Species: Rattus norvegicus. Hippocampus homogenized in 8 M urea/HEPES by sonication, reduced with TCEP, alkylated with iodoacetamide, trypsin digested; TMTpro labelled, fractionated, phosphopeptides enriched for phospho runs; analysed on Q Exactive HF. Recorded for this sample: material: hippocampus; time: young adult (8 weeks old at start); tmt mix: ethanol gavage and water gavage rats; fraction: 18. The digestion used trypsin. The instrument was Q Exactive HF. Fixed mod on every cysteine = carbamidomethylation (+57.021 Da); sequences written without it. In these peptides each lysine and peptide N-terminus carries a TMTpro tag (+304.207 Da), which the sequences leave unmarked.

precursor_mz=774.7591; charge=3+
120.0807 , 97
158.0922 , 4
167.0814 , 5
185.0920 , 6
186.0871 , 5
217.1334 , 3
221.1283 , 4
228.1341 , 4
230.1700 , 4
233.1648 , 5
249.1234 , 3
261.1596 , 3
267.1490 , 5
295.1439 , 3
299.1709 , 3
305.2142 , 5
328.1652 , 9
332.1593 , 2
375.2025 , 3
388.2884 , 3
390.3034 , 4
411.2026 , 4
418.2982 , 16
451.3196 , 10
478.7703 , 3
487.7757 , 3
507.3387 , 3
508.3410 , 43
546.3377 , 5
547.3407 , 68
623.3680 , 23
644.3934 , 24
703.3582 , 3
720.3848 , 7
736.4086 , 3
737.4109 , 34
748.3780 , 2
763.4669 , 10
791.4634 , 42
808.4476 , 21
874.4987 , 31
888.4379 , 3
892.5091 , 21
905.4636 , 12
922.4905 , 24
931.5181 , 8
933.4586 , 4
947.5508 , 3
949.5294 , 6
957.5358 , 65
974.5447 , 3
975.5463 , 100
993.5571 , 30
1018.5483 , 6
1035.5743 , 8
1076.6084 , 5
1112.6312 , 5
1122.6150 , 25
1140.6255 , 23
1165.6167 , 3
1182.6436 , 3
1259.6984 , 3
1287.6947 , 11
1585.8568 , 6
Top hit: IEPFTTFFLNANDGK
Assignment confidence: 99%
PTMs: only the fixed ones
Intensity explained: 83%
Backbone bonds with an ion: 14 of 14
From protein: Neurobeachin (Nbea, A0A8I6AP41)
Location: 2381-2395
Species: Rattus norvegicus
Observed mass: 2321.255 Da
Order not fixed by the main ion series: none
Explained peaks: y1+ = 451.3196 | y2+ = 508.3410 | y3+ = 623.3680 | y4+ = 737.4109 | y5+ = 808.4476 | y6+ = 922.4905 | y7+ = 1035.5743 | y8+ = 1182.6436 | b1+ = 418.2982 | b2+ = 547.3407 | b3+ = 644.3934 | b4+ = 791.4634 | b5+ = 892.5091 | b6+ = 993.5571 | b7+ = 1140.6255 | b8+ = 1287.6947 | b11+ = 1585.8568 | y4-NH3+ = 720.3848 | y6-NH3+ = 905.4636 | y7-NH3+ = 1018.5483 | y8-NH3+ = 1165.6167 | b5-H2O+ = 874.4987 | b6-H2O+ = 975.5463 | b7-H2O+ = 1122.6150 | a1+ = 390.3034 | a4+ = 763.4669 | a7+ = 1112.6312 | a8+ = 1259.6984 | internal-NA-CO = 158.0922 | internal-NA = 186.0871 | internal-FT-CO = 221.1283 | internal-LN = 228.1341 | internal-FL-CO = 233.1648 | internal-FT = 249.1234 | internal-FL = 261.1596 | internal-FF-CO = 267.1490 | internal-FF = 295.1439 | internal-LNA = 299.1709 | internal-FLN = 375.2025 | imm. F = 120.0807 | whole tag = 305.2142